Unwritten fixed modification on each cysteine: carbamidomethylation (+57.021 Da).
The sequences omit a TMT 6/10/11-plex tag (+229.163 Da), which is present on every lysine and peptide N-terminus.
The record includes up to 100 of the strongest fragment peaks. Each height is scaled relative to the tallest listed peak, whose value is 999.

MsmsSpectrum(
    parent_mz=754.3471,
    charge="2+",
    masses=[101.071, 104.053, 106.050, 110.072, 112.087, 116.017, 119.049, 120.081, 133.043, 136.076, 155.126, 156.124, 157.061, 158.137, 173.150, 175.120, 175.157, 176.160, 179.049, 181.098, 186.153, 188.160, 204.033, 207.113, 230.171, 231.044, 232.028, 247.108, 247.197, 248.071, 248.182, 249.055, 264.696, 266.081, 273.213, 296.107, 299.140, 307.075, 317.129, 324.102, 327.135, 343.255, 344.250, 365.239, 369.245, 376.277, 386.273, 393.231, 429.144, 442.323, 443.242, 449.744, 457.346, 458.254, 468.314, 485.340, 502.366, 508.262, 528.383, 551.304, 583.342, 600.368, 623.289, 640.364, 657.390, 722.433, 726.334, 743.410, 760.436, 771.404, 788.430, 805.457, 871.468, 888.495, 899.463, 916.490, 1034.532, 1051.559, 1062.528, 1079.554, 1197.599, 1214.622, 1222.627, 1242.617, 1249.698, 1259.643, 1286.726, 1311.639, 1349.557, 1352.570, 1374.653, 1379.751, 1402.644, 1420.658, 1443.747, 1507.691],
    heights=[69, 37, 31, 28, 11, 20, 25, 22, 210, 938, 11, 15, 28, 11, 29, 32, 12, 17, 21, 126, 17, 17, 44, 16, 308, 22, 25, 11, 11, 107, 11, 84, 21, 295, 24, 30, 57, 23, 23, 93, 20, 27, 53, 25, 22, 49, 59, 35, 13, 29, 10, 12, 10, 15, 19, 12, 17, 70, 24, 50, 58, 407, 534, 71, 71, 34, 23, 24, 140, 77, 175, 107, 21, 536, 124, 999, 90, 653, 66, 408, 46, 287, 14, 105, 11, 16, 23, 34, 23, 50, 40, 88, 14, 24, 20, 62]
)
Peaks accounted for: y1 = 106.050, y2 = 266.081, y3 = 429.144, b1 = 386.273, b2 = 485.340, b3 = 600.368, b4 = 657.390, b5 = 788.430, b6 = 916.490, b7 = 1079.554, b8 = 1242.617, b9 = 1402.644, y2-18 = 248.071, b2-17 = 468.314, b3-17 = 583.342, b4-17 = 640.364, b5-17 = 771.404, b6-17 = 899.463, b6-18^2 = 449.744, b7-17 = 1062.528, a2 = 457.346, a5 = 760.436, a6 = 888.495, a7 = 1051.559, a8 = 1214.622, a9 = 1374.653, p = 1507.691, YC-28 internal = 296.107, YY-28 internal = 299.140, GMQ internal = 317.129, YC internal = 324.102, YY internal = 327.135, imm. Q = 101.071, imm. M = 104.053, imm. R-17 = 112.087, imm. C(cam) = 133.043, imm. Y = 136.076, cleaved tag = 230.171
Leading candidate: RVDGMQYYCS
Match probability: 99%
Modifications: only the fixed ones
Molecular formula: C61[13C]4H99N16[15N]O20S2
Backbone bonds with an ion: 9 of 9
Protein: Putative E3 ubiquitin-protein ligase UBR7 (UBR7, Q8N806)
Location: 416-425

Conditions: The analysed material came from Homo sapiens. Protease used: trypsin. The experiment used Q Exactive HF-X as its mass spectrometer. Fragment peaks have been charge-reduced to 1+ wherever their charge could be determined.